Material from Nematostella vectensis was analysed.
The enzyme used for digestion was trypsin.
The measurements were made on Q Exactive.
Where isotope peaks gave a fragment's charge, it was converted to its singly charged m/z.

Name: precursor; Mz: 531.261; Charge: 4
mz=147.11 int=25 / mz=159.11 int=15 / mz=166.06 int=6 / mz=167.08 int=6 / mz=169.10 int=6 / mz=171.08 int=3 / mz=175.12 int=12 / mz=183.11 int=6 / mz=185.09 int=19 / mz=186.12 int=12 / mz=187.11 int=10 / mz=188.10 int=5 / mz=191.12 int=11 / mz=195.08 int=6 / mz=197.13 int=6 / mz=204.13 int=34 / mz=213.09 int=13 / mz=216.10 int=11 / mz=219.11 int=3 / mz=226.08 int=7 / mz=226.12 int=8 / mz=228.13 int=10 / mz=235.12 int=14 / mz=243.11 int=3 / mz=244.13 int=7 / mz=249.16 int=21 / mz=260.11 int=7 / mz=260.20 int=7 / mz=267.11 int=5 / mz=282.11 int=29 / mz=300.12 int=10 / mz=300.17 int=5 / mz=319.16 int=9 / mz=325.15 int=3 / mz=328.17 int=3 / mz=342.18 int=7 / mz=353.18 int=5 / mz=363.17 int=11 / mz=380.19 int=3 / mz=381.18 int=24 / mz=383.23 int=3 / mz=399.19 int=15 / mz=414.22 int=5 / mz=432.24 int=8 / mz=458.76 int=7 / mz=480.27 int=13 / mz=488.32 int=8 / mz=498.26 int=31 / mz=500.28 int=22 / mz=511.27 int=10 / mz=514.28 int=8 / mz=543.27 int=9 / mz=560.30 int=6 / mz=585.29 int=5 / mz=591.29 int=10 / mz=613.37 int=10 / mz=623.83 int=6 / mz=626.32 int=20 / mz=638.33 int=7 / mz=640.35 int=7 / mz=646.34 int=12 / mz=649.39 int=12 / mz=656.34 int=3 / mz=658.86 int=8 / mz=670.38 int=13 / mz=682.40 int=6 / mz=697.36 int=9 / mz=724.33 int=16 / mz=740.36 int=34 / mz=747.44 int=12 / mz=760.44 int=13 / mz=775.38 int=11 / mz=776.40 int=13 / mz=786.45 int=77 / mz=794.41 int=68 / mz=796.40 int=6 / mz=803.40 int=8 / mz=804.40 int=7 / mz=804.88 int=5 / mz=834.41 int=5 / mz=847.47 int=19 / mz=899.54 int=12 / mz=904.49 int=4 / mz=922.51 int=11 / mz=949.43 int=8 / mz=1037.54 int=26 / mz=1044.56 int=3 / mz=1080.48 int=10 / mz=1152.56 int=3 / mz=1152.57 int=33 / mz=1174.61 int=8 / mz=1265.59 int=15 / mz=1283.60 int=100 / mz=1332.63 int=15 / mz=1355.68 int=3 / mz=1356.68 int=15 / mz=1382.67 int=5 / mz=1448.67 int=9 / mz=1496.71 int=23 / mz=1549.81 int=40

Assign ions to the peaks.
  147.11 y1 +K
  204.13 y2 +G
  319.16 y3 +D
  432.24 y4 +L
  560.30 y5 +Q
  697.36 y6 +H
  794.41 y7 +P
  922.51 y8 +K
  1037.54 y9 +D
  1152.57 y10 +D
  1283.60 y11 +M
  1382.67 y12 +V
  1496.71 y13 +N
  213.09 b2 +DP
  300.12 b3 +S
  399.19 b4 +V
  498.26 b5 +V
  626.32 b6 +Q
  740.36 b7 +N
  186.12 y2-18
  187.11 y2-17
  904.49 y8-18
  1265.59 y11-18
  195.08 b2-18
  282.11 b3-18
  381.18 b4-18
  185.09 a2
  228.13 int(VQ)
  235.12 int(PH)
  243.11 int(QN)
  244.13 int(DK)
  342.18 int(VQN)
  383.23 int(PSVV)
  591.29 int(PHQLD)

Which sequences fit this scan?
{"DPSVVQNVMDDKPHQLDGK": "99%"}

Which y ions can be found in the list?
y1, y2, y3, y4, y5, y6, y7, y8, y9, y10, y11, y12 and y13.

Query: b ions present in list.
b2, b3, b4, b5, b6 and b7.

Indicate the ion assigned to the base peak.
At m/z 1283.60 the ion is y11, which denotes the last 11 residues (MDDKPHQLDGK), charge 1+.